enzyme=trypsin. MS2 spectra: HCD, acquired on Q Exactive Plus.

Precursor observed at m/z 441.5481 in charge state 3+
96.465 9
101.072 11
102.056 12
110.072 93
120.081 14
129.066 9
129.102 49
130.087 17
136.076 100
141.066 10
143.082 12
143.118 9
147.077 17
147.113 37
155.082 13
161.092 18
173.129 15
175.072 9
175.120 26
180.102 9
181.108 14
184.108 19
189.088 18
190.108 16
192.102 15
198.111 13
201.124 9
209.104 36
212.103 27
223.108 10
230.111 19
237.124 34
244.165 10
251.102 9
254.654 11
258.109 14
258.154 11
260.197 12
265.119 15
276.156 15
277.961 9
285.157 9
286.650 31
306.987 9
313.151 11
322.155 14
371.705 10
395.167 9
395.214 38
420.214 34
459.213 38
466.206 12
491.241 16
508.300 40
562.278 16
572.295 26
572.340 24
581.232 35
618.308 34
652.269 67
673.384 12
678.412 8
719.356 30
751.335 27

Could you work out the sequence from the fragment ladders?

Precursor neutral mass is 1321.622 Da (m/z 441.5481, charge state 3+).

y series (read from the C-terminus; start 19.018, water plus a proton):
y1 175.120: +156.102 = R
y2 322.155: +147.035 = M(+15.99)
y3 459.213: +137.058 = H
y4 572.295: +113.082 = L/I
From: last y ion; to: whole peptide (MH+); difference: 750.33 = a stretch of undetermined residues

b series, read from the N-terminus, beginning at a proton (1.007):
b2 209.104: +208.097 = a gap (could be A + H, in either order)
b? 395.167: +186.063 = a gap (could be W, or A + D, or E + G, in either order)
b? 466.206: +71.039 = A
b? 581.232: +115.026 = D
b? 652.269: +71.037 = A
b? 751.335: +99.066 = V

These singly charged ions give only part of the sequence: <208.097><186.063>ADAVLHM(+15.99)R. Leu and Ile weigh the same, so both are written L.

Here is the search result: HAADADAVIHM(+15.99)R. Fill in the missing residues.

208.097: HA, 208.096 by calculation
186.063: AD, 186.064 by calculation
Peptide mass: 1321.620 Da (calculated).

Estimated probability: 99%
Annotated peaks: 175.120 -> y1 | 322.155 -> y2 | 459.213 -> y3 | 230.111 -> y3^2 | 572.295 -> y4 | 286.650 -> y4^2 | 371.705 -> y6^2 | 209.104 -> b2 | 395.167 -> b4 | 466.206 -> b5 | 581.232 -> b6 | 652.269 -> b7 | 751.335 -> b8 | 258.154 -> y2-CH4SO | 395.214 -> y3-CH4SO | 198.111 -> y3-CH4SO^2 | 508.300 -> y4-CH4SO | 254.654 -> y4-CH4SO^2 | 420.214 -> y7-H2O^2 | 181.108 -> a2 | 258.109 -> internal AAD | 110.072 -> imm(H)